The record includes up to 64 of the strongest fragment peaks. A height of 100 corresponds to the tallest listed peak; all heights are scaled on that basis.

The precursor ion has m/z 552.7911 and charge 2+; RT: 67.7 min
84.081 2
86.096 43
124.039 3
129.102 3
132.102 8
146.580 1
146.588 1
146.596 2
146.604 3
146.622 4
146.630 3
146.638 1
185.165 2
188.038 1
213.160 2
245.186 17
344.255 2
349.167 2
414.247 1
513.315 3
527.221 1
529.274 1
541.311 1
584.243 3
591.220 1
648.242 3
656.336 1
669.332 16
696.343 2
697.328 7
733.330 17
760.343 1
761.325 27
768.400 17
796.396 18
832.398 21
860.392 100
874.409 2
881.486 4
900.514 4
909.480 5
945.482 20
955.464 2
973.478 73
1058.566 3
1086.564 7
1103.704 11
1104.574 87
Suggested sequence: GM[+15.9949]DDRGIVIL (confident, 98%)
Mods: oxidation on M2
Calculated mass: 1103.5645 Da
Cleavages seen: 6 of 9
Organism: Homo sapiens
Observed mass: 1103.568 Da
Order taken from the database: G1-M2, D3-R5
Peak assignments: y1 = 132.10 | y2 = 245.19 | y3 = 344.26 | y8 = 900.51 | b5 = 591.22 | b6 = 648.24 | b7 = 761.33 | b8 = 860.39 | b9 = 973.48 | b5-64 = 527.22 | b6-64 = 584.24 | b7-64 = 697.33 | b8-64 = 796.40 | b9-64 = 909.48 | b9-18 = 955.46 | a7 = 733.33 | a8 = 832.40 | a9 = 945.48 | prec = 1104.57 | int. IV-28 = 185.17 | int. IV = 213.16 | L/I immonium = 86.10

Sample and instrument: Organism(s): Homo sapiens. Recorded for this sample: run type: fraction series; strain: SK-N-MC expressing HLA-A*02:01; material: cells; health: Ewing sarcoma; treatment: untreated; extract: HLA class I peptides (bb7.2 immunoprecipitation); fraction: 6. No protease was added before measurement. The instrument was Orbitrap Fusion.